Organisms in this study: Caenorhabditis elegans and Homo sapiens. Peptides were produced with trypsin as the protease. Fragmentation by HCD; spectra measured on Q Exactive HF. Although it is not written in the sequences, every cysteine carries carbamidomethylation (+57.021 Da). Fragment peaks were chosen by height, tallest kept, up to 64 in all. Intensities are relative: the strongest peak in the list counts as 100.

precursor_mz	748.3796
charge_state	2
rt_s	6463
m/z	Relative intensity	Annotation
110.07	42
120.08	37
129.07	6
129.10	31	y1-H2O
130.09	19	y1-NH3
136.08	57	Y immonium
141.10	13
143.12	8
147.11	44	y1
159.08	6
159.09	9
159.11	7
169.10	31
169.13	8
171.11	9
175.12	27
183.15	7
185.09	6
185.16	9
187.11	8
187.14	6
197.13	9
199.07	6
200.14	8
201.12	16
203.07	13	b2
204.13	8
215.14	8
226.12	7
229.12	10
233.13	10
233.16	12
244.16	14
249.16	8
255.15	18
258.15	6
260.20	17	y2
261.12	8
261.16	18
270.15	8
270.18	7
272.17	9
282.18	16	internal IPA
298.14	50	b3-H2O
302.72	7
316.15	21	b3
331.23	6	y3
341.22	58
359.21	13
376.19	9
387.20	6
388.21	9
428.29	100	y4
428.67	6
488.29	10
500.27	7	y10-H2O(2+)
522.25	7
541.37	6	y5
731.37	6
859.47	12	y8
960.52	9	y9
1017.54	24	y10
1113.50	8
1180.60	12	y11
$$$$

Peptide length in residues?
It has 14 residues.

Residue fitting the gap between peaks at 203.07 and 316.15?
The spacing comes out at 113.08. That corresponds to leucine or isoleucine (L/I), residue mass 113.08.

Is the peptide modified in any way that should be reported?
No modification to report.

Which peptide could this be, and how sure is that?
DSIYGTGCTIPAIK (very strong, 99%)

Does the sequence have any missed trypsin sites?
There are none.

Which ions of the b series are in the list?
b2 and b3.

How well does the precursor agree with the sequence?
+3.9 ppm, based on a calculated m/z of 748.3767.

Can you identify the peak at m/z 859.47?
The peak at m/z 859.47 belongs to y8, i.e. the last 8 residues (GCTIPAIK), charge 1+.